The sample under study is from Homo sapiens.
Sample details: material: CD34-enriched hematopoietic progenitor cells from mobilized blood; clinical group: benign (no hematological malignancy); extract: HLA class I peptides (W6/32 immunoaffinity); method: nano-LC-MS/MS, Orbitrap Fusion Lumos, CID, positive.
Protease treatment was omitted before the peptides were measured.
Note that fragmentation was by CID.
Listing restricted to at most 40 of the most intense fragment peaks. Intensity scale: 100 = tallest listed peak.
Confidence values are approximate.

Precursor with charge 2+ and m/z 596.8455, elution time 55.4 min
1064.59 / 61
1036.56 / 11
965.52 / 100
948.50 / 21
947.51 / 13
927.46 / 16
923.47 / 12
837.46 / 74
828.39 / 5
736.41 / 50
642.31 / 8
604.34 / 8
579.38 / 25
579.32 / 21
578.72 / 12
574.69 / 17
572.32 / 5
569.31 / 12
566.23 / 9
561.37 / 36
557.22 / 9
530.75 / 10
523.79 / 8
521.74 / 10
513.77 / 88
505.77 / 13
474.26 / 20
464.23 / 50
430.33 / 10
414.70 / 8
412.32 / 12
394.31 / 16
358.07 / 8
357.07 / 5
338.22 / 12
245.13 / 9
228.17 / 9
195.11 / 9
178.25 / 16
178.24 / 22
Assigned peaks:
mz,ion
736.41,y6
837.46,y7 +T
965.52,y8 +Q
1064.59,y9 +V
228.17,b2 +KV
604.34,b5 +QTF
572.32,y5-NH3
947.51,y8-H2O
948.50,y8-NH3
474.26,y8-H2O++
523.79,y9-H2O++
338.22,b3-H2O
245.13,FP internal
Call: KVQTFPFLGR
ID confidence: 0.99
PTMs: none
Chemical formula: C57H89N15O13
Matched intensity: 45%
Cleavages seen: 5 of 9
Species: Homo sapiens